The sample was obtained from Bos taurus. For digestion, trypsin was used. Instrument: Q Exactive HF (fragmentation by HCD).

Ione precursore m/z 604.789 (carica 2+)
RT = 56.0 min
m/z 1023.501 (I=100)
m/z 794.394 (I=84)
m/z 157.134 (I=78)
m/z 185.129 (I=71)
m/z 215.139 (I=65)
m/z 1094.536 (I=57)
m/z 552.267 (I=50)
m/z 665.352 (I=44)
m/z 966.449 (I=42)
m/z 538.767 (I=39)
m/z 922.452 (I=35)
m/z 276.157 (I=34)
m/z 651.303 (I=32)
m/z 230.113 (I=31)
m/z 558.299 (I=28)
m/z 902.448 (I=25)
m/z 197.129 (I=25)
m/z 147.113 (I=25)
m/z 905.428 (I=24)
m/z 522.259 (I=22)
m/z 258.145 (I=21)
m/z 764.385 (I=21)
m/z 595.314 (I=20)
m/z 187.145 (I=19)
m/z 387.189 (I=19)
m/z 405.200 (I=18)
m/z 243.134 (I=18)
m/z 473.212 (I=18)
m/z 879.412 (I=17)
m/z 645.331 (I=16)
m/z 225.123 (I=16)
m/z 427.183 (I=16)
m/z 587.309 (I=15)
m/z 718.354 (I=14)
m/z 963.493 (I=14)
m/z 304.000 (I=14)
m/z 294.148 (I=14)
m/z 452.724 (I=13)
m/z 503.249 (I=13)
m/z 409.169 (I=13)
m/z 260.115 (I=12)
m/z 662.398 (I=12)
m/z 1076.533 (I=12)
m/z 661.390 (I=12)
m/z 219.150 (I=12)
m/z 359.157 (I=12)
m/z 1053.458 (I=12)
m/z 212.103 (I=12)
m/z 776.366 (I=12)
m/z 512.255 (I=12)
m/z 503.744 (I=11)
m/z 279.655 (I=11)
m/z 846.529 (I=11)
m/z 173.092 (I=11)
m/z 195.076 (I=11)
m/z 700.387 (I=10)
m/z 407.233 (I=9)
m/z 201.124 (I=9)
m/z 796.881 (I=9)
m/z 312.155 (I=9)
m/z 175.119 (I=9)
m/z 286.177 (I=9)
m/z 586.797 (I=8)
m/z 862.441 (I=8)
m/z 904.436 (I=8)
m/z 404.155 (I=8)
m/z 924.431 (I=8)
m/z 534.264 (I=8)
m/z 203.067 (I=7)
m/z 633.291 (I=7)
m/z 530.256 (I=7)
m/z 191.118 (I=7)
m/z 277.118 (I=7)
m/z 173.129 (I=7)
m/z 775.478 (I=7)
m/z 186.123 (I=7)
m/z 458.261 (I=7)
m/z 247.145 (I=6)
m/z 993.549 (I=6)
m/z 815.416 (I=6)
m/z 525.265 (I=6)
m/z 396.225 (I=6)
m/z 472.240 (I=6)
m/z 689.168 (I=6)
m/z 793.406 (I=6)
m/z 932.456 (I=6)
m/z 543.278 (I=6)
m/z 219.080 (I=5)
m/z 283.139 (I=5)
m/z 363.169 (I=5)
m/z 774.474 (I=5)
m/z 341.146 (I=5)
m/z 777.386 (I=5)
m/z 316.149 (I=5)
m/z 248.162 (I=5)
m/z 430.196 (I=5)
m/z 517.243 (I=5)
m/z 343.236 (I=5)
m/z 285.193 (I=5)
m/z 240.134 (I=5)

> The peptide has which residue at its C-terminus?
Lysine, written K.

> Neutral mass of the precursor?
The neutral mass is 1207.563 Da, from (m/z − 1.00728) × 2.

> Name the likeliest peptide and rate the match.
* ELSDLEDLM[+15.9949]K (confidence 99%)

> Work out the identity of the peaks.
215.139 [a2] | 966.449 [y8] | 651.303 [y5] | 902.448 [y8-CH4SO] | 147.113 [y1] | 522.259 [y4] | 764.385 [y6] | 243.134 [b2] | 879.412 [y7] | 225.123 [b2-H2O] | 427.183 [b4-H2O] | 294.148 [y2] | 700.387 [y6-CH4SO] | 407.233 [y3] | 312.155 [b3-H2O] | 633.291 [y5-H2O] | 277.118 [y2-NH3] | 458.261 [y4-CH4SO] | 815.416 [y7-CH4SO] | 343.236 [y3-CH4SO]
Probably mixed in: IATQELFEEK/2 at m/z 604.31, with 185.129 [b2] | 276.157 [y2] | 286.177 [b3] | 405.200 [y3] | 543.278 [b5] | 552.267 [y4] | 665.352 [y5] | 794.394 [y6] | 922.452 [y7] | 1023.501 [y8] | 1094.536 [y9]